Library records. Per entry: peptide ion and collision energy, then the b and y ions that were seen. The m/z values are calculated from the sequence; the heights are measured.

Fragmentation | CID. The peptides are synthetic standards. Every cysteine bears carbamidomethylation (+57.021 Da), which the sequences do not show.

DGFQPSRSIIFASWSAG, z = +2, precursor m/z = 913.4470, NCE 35
(320.124,1) b(3)
(420.188,4) y(4)
(448.183,2) b(4)
(507.220,8) y(5)
(551.288,1) b(10)++
(578.257,6) y(6)
(624.822,3) b(11)++
(632.267,3) b(6)
(641.333,1) y(12)++
(660.341,6) b(12)++
(689.859,4) y(13)++
(703.857,7) b(13)++
(725.325,22) y(7)
(753.889,7) y(14)++
(788.369,31) b(7)
(796.896,9) b(14)++
(827.423,100) y(15)++
(838.409,17) y(8)
(840.412,27) b(15)++
(855.934,2) y(16)++
(875.401,21) b(8)
(988.485,16) b(9)
(1101.569,48) b(10)
(1248.637,24) b(11)
(1319.674,39) b(12)
(1378.711,10) y(13)
(1406.706,13) b(13)
(1592.786,2) b(14)
(1653.838,20) y(15)

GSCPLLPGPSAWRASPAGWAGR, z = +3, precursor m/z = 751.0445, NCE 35
(305.091,1) b(3)
(515.228,2) b(5)
(628.312,14) b(6)
(686.847,1) y(13)++
(714.368,2) y(7)
(725.365,1) b(7)
(763.884,3) y(15)++
(812.411,100) y(16)++
(868.953,10) y(17)++
(925.495,3) y(18)++
(974.021,62) y(19)++
(974.978,17) b(19)++

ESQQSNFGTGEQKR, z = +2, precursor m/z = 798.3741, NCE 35
(303.214,5) y(2)
(431.272,30) y(3)
(560.315,10) y(4)
(562.278,5) y(10)++
(617.337,45) y(5)
(626.307,15) y(11)++
(690.337,20) y(12)++
(718.384,25) y(6)
(733.853,55) y(13)++
(775.406,100) y(7)
(922.474,45) y(8)
(1036.433,40) b(10)
(1123.549,65) y(10)
(1165.476,5) b(11)
(1251.608,20) y(11)
(1421.629,5) b(13)

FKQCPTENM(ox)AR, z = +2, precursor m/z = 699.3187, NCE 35
(246.156,3) y(2)
(276.171,25) b(2)
(369.166,2) y(6)++
(393.191,3) y(3)
(404.229,27) b(3)
(417.692,9) y(7)++
(497.708,2) y(8)++
(507.234,16) y(4)
(561.737,12) y(9)++
(564.260,18) b(4)
(576.744,3) b(9)++
(625.784,23) y(10)++
(636.277,8) y(5)
(661.313,5) b(5)
(737.325,4) y(6)
(762.360,2) b(6)
(834.377,100) y(7)
(891.403,12) b(7)
(994.408,69) y(8)
(1005.446,2) b(8)
(1122.467,51) y(9)
(1223.518,4) b(10)

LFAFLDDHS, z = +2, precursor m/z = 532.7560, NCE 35
(261.160,30) b(2)
(332.197,15) b(3)
(358.136,3) y(3)
(402.680,2) y(7)++
(473.163,18) y(4)
(476.214,5) y(8)++
(479.265,10) b(4)
(480.235,8) b(8)++
(586.247,24) y(5)
(592.349,8) b(5)
(707.376,3) b(6)
(733.315,33) y(6)
(804.352,100) y(7)
(951.421,5) y(8)

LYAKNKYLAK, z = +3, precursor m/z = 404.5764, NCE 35
(147.113,2) y(1)
(218.150,1) y(2)
(247.652,2) y(4)++
(277.155,8) b(2)
(331.234,3) y(3)
(359.716,2) b(6)++
(368.721,1) y(6)++
(432.769,6) y(7)++
(441.248,2) b(7)++
(468.287,100) y(8)++
(494.297,5) y(4)
(497.790,1) b(8)++
(533.308,3) b(9)++
(549.819,60) y(9)++
(718.425,2) b(6)
(736.435,2) y(6)

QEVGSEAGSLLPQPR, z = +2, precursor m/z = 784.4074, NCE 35
(258.108,2) b(2)
(272.172,6) y(2)
(357.177,3) b(3)
(400.230,1) y(3)
(414.198,2) b(4)
(497.283,100) y(4)
(501.230,1) b(5)
(577.812,5) y(11)++
(610.367,37) y(5)
(630.273,3) b(6)
(655.857,6) y(13)++
(701.310,5) b(7)
(723.451,9) y(6)
(758.332,2) b(8)
(810.483,10) y(7)
(845.364,2) b(9)
(867.505,21) y(8)
(938.542,16) y(9)
(958.448,11) b(10)
(1067.584,6) y(10)
(1071.532,33) b(11)
(1154.616,21) y(11)
(1211.638,10) y(12)
(1296.643,6) b(13)
(1310.706,8) y(13)

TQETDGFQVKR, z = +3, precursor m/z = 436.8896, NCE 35
(175.119,4) y(1)
(230.114,20) b(2)
(359.156,5) b(3)
(367.719,16) y(6)++
(402.282,3) y(3)
(425.233,34) y(7)++
(460.204,2) b(4)
(475.756,17) y(8)++
(530.341,3) y(4)
(540.278,100) y(9)++
(575.231,2) b(5)
(604.307,3) y(10)++
(734.431,2) y(6)